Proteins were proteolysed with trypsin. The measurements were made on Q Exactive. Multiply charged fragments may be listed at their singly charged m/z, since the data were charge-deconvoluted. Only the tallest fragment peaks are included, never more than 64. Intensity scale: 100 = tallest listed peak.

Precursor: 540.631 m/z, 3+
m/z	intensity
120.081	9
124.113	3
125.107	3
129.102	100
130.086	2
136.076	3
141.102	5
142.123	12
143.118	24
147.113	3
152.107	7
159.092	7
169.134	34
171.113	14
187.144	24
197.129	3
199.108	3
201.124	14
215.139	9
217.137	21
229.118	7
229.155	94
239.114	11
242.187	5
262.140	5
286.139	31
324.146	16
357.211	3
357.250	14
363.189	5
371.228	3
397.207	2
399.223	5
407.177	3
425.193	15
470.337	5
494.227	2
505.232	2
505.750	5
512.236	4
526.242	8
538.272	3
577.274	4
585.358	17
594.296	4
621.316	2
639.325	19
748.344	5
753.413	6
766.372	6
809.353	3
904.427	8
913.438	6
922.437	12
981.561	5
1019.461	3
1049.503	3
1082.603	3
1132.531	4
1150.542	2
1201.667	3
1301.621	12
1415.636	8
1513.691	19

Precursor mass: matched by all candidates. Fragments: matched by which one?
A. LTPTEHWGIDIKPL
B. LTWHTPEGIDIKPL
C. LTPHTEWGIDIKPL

Answer: B
The matched b and y ions number 7 for A, 11 for B and 7 for C.

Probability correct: 0.99
Interpreted peaks: 229.16: y2; 357.25: y3; 470.34: y4; 585.36: y5; 981.56: y9; 1082.60: y10; 215.14: b2; 538.27: b4; 639.33: b5; 922.44: b8; 1150.54: b10; 1201.67: y11-H2O; 197.13: b2-H2O; 621.32: b5-H2O; 904.43: b8-H2O; 1132.53: b10-H2O; 187.14: a2; 286.14: GID internal; 357.21: DIK internal; 397.21: PEGI internal; 399.22: GIDI internal; 425.19: TWH internal; 512.24: PEGID internal; 526.24: TWHT internal; 159.09: W immonium